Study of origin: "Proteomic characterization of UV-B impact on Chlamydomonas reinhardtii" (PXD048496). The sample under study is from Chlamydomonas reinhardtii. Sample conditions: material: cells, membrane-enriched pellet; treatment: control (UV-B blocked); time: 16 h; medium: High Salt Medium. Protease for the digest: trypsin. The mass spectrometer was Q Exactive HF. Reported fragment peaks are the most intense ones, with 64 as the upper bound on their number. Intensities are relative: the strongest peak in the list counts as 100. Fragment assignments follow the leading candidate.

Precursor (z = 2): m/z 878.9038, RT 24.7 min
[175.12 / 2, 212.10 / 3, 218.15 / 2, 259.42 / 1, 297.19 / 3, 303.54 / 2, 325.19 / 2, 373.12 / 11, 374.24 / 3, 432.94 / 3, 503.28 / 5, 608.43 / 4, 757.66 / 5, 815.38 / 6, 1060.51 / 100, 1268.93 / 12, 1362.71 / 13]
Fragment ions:
y2+	218.15
y4+	374.24
y5+	503.28
y10+	1060.51
b3+	373.12
internal PN	212.10
internal PNI	325.19
Putative peptide: (-17.03)-QNM(+15.99)PNIPNC(+57.02)SVEGVAK
Chance of being right: 0.90
Modifications: cyclisation to pyroglutamate on the N-terminus, oxidation on M3 and carbamidomethylation on C9
Formula: C72H117N21O26S2
Taxon: Chlamydomonas reinhardtii
Observed mass: 1755.793 Da
Residues the ladder does not order: Q1-M3, P4-I6, P7-V11, G13-V14, A15-K16